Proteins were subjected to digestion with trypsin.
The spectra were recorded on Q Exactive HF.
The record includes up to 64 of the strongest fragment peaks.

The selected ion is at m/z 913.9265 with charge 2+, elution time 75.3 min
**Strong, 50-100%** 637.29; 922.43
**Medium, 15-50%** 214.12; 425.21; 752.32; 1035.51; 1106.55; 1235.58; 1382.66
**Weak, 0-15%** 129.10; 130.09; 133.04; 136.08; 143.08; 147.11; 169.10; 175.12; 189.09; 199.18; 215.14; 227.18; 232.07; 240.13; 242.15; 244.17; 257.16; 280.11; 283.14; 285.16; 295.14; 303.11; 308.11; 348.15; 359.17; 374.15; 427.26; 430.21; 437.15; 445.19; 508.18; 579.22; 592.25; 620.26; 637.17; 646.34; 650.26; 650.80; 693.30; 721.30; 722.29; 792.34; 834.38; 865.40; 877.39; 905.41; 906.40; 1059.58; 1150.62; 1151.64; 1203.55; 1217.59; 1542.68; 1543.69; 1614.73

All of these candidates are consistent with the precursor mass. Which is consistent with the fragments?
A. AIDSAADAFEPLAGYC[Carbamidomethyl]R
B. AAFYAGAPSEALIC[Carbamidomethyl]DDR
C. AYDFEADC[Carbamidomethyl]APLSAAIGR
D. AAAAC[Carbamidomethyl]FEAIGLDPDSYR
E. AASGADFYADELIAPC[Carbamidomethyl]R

D = AAAAC[Carbamidomethyl]FEAIGLDPDSYR. Matching b and y ions: 1 for A, 2 for B, 1 for C, 19 for D and 3 for E.

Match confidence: 0.99
Fragment matches: imm. C(cam) 133.04; imm. Y 136.08; b2 143.08; y1 175.12; b3 214.12; internal AC[Carbamidomethyl] 232.07; internal AIG 242.15; a4 257.16; internal C[Carbamidomethyl]F-CO 280.11; b4 285.16; internal AAC[Carbamidomethyl] 303.11; internal C[Carbamidomethyl]F 308.11; internal FEA 348.15; internal AAAC[Carbamidomethyl] 374.15; y3 425.21; internal C[Carbamidomethyl]FE 437.15; b5 445.19; internal AC[Carbamidomethyl]FE 508.18; b6 592.25; y5-NH3 620.26; y5 637.29; a7 693.30; b7 721.30; y6 752.32; b8 792.34; y7 865.40; b9 905.41; y8 922.43; y9 1035.51; y10 1106.55; y11-H2O 1217.59; y11 1235.58; y12 1382.66; y13 1542.68; y13 M+1 1543.69